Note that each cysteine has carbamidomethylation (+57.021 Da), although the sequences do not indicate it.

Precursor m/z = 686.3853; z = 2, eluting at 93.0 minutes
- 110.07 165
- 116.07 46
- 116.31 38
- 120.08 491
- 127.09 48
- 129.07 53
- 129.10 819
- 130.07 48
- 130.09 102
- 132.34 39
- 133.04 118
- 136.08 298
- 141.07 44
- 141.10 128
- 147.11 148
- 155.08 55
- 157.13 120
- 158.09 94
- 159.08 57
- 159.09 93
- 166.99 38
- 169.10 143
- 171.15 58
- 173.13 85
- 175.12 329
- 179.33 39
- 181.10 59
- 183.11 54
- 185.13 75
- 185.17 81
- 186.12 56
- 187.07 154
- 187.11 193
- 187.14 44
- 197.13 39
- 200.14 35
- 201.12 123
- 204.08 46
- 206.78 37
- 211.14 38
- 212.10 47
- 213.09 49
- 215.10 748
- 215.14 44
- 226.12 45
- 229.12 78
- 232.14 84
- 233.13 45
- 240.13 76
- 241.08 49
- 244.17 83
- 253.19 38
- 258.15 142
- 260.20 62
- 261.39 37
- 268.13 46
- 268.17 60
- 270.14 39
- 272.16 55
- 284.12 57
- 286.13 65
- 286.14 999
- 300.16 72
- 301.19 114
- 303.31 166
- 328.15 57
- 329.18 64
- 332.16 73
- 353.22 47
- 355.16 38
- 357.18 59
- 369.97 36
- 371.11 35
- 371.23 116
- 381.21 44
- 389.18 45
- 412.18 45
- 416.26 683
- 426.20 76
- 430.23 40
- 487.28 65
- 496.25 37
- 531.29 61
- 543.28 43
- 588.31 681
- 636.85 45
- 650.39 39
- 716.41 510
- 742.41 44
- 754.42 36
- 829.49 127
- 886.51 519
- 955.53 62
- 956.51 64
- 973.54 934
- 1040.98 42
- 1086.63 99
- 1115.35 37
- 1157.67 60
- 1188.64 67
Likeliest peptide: VDALSGLKGDLAGR
Probability correct: 0.99
Could also be: nothing close
Formula: C58H102N18O20
Theoretical neutral mass: 1370.7518 Da
Precursor mass error: +3.1 ppm
Matched intensity: 60%
Protein match: Creatine kinase U-type, mitochondrial (Ckmt1, P30275)
Residues: 193-206
Observed mass: 1370.756 Da
Cleavage: one end was not made by the enzyme
Residues whose order the peaks leave open: L11-A12
Identified fragments:
* 129.07 = internal AG
* 157.13 = internal AL-CO
* 158.09 = y1-NH3
* 159.08 = internal DA-CO
* 173.13 = internal LS-CO
* 175.12 = y1
* 183.11 = internal LS-H2O
* 185.13 = internal AL
* 186.12 = internal KG
* 187.07 = internal DA
* 187.11 = a2
* 201.12 = internal LS
* 215.10 = b2
* 229.12 = internal DL
* 232.14 = y2
* 258.15 = a3
* 268.13 = b3-H2O
* 272.16 = internal ALS
* 286.14 = b3
* 300.16 = internal DAL
* 329.18 = internal ALSG
* 357.18 = internal GDLA
* 371.23 = internal LSGL
* 381.21 = b4-H2O
* 416.26 = y4
* 487.28 = y10^2
* 531.29 = y5
* 543.28 = b6
* 588.31 = y6
* 636.85 = y13^2
* 716.41 = y7
* 829.49 = y8
* 886.51 = y9
* 955.53 = y10-H2O
* 956.51 = b10
* 973.54 = y10
* 1086.63 = y11
* 1157.67 = y12

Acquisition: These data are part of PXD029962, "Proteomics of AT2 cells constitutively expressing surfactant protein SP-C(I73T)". The sample is from Mus musculus. Sample conditions: strain: C57BL/6J; material: isolated lung alveolar type 2 cells; genotype: wild type (WT/CreERT). Enzymatic digestion was performed using trypsin. How were the spectra acquired? On Q Exactive HF, using HCD.